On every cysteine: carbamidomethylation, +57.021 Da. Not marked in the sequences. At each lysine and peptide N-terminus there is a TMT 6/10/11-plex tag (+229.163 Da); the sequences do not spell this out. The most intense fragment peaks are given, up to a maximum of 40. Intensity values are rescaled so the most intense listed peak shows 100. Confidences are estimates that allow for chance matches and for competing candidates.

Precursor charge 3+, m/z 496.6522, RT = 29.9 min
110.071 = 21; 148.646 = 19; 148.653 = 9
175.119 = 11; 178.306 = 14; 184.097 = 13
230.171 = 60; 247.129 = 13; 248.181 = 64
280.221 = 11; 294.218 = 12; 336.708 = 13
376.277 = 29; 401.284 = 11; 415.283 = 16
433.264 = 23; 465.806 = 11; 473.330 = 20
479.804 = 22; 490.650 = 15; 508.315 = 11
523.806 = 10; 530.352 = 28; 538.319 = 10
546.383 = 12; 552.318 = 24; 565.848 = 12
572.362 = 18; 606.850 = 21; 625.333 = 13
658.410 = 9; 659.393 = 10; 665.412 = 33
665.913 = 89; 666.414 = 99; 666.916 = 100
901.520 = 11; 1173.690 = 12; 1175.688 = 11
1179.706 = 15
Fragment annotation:
- y1, 376.277
- y2, 473.330
- y3, 530.352
- y4, 659.393
- y6, 901.520
- b1++, 294.218
- b3++, 415.283
- b4++, 479.804
- b5++, 508.315
- precursor-H2O+++, 490.650
- cleaved tag, 230.171
Interpretation: KLEEGPK
Probability correct: 0.99
Modified residues: only the fixed ones | Matched intensity: 24% | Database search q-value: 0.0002 | Observed mass: 1486.935 Da | Order not fixed by the main ion series: L2-E3

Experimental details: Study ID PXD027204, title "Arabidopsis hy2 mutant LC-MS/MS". Sample from Arabidopsis thaliana. The sample: strain: Col-4; material: seedlings; genotype: wild type; medium: half-strength Murashige and Skoog, 1% sucrose, agar; fraction: 5. The sample was digested using trypsin. Instrument = Orbitrap Fusion Lumos; fragmentation = HCD.